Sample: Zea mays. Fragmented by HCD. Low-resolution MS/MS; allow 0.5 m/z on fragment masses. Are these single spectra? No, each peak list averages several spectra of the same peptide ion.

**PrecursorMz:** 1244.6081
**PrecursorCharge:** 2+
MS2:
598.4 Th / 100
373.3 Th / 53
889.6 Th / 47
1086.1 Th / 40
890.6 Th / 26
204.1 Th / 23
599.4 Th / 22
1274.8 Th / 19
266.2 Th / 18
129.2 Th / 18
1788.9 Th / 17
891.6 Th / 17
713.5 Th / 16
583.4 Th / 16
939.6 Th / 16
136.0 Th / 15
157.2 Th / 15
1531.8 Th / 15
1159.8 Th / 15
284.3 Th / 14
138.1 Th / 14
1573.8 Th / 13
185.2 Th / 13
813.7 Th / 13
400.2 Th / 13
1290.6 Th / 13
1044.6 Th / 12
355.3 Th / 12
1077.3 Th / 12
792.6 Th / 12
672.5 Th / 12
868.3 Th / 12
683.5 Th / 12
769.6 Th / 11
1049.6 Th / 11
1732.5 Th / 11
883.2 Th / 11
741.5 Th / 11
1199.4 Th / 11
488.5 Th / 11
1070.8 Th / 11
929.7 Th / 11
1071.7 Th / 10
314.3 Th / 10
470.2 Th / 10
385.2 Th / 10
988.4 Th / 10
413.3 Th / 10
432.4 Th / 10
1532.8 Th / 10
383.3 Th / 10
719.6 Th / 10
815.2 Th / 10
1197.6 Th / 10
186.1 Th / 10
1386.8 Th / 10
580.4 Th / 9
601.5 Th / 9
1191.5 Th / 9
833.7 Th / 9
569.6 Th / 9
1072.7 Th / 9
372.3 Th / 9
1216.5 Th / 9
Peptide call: AVFPSVVGSIEQTEDTDDPKPEK (prob. 0.99)
Modified residues: none
Matched intensity: 42%
Bond coverage: 9 of 22
Stretches of unproven order: A1-V2, P4-V6, G8-I10, E11-E14, D15-D17, P19-K20, P21-K23
Assignments:
ion	m/z
y5	598.4
y3	373.3
y20++	1086.1
y5 isotope	599.4
y1-H2O	129.2
y16	1788.9
y6	713.5
b6-H2O	583.4
b10-H2O	939.6
y13	1531.8
y21++	1159.8
y9	1044.6
y3-H2O	355.3
y20-H2O++	1077.3
a7	672.5
a10 or y8	929.7
y13 isotope	1532.8
y5-H2O	580.4
b6	601.5